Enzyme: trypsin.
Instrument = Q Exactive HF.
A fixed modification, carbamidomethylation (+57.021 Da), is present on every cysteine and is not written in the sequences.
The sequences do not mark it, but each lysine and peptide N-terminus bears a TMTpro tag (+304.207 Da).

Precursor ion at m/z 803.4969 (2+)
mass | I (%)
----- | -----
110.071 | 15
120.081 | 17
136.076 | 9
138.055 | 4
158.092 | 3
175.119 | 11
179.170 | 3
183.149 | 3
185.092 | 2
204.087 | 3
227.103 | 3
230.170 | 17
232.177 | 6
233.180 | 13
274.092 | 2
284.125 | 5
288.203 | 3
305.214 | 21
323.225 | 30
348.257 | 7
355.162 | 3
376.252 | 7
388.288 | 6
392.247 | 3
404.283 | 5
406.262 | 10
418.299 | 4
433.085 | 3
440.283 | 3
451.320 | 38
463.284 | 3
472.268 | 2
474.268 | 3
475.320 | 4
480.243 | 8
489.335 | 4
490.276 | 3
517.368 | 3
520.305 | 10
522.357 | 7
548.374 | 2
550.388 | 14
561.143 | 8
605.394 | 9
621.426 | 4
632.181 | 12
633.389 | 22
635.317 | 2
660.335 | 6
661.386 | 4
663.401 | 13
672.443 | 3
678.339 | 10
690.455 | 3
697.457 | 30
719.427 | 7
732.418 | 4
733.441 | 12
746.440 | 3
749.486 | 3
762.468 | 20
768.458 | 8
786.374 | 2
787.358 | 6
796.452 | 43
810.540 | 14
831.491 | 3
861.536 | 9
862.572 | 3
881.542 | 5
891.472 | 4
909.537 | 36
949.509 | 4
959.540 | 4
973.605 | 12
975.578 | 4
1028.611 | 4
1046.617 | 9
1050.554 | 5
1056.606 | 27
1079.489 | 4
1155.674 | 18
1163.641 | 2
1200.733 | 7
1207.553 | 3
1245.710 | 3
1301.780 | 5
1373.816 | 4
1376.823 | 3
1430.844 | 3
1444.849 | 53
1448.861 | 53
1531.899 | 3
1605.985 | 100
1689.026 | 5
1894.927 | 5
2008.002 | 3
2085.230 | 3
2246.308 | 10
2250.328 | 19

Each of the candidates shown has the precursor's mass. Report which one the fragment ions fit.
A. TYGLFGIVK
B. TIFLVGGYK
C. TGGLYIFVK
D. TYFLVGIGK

Candidate C.

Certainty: very strong
Fragment assignments: 120.081: F immonium | 136.076: Y immonium | 305.214: intact tag | 406.262: b1 | 451.320: y1 | 463.284: b2 | 520.305: b3 | 550.388: y2 | 605.394: a4 | 633.389: b4 | 697.457: y3 | 768.458: a5 | 796.452: b5 | 810.540: y4 | 881.542: a6 | 909.537: b6 | 973.605: y5 | 1028.611: a7 | 1056.606: b7 | 1155.674: b8 | 1200.733: y8 | 1605.985: parent